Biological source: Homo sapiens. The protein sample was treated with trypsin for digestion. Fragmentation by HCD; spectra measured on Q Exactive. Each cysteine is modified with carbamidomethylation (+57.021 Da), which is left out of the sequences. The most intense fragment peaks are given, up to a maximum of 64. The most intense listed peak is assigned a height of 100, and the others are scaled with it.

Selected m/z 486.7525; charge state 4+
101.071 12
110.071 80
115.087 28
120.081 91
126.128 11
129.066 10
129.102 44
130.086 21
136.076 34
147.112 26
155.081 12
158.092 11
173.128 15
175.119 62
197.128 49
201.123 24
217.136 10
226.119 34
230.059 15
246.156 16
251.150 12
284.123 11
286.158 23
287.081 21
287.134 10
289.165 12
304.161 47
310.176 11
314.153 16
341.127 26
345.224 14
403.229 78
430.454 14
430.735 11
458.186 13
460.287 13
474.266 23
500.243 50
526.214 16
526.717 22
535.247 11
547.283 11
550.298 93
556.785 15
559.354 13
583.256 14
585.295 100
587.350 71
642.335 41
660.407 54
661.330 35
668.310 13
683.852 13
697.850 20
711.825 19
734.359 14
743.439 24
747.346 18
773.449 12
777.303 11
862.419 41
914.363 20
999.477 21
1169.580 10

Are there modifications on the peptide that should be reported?
No, none.

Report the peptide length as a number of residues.
Residues: 15.

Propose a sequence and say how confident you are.
YRWVEQHLGPQFVER (very high)

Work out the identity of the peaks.
101.071 (Imm-Q) | 110.071 (Imm-H) | 120.081 (Imm-F) | 136.076 (Imm-Y) | 155.081 (int GP) | 158.092 (y1-17) | 175.119 (y1) | 226.119 (int PQ) | 251.150 (int HL) | 287.134 (y2-17) | 304.161 (y2) | 403.229 (y3) | 500.243 (b7(2+)) | 550.298 (y4) | 556.785 (b8(2+)) | 585.295 (b9(2+)) | 661.330 (y5-17) | 697.850 (b11(2+)) | 734.359 (b5) | 862.419 (b6) | 999.477 (b7) | 1169.580 (b9)

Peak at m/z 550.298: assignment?
Assignment for m/z 550.298: y4, i.e. the last 4 residues (FVER), charge 1+.

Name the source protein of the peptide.
5'(3')-deoxyribonucleotidase, cytosolic type (NT5C, Q8TCD5), residues 113 to 127.